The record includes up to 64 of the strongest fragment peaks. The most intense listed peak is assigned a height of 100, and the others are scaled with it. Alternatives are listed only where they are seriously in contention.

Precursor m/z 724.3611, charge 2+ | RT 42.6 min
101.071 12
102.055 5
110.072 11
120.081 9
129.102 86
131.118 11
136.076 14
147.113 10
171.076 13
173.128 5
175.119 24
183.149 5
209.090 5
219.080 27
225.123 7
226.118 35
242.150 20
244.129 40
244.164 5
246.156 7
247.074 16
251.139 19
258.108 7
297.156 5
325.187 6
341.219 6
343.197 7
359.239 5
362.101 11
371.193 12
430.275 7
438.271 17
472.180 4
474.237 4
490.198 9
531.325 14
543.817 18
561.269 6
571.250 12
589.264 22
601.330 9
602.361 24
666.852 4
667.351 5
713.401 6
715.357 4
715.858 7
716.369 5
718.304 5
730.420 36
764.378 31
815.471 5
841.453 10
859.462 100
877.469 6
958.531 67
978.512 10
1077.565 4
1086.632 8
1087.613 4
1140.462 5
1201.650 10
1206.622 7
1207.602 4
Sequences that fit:
* DMDKVEQATALAR (confidence 99%)
Cleavages seen: 12 of 12 | Protein match: LP07727p (Dmel\CG2063, Q7K0K1) | Protein positions: 259-271 | Precursor neutral mass: 1446.708 Da | Residues whose order the peaks leave open: none
Explained peaks: y8 at 859.46, y9 at 958.53, int(DK) at 244.13, y7 at 730.42, a2 at 219.08, y1 at 175.12, y6 at 602.36, b5 at 589.26, y10(2+) at 543.82, b2 at 247.07, y5 at 531.33, imm. Q at 101.07, b5-18 at 571.25, b3 at 362.10, y11 at 1201.65, y8-18 at 841.45, y11(2+) at 601.33, b4 at 490.20, y10 at 1086.63, y4 at 430.28, y2 at 246.16, precursor-17(2+) at 715.86, int(EQ) at 258.11, int(DKV) at 343.20, y7-17 at 713.40, a5 at 561.27, b6 at 718.30, imm. E at 102.06, y3 at 359.24, y12(2+) iso1 at 667.35, y12(2+) at 666.85, int(MDKV) at 474.24, precursor-18(2+) at 715.36, b4-18 at 472.18

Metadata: Source organism: Drosophila melanogaster. Proteins were proteolysed with trypsin. The instrument in this experiment was Q Exactive; ions were fragmented by HCD.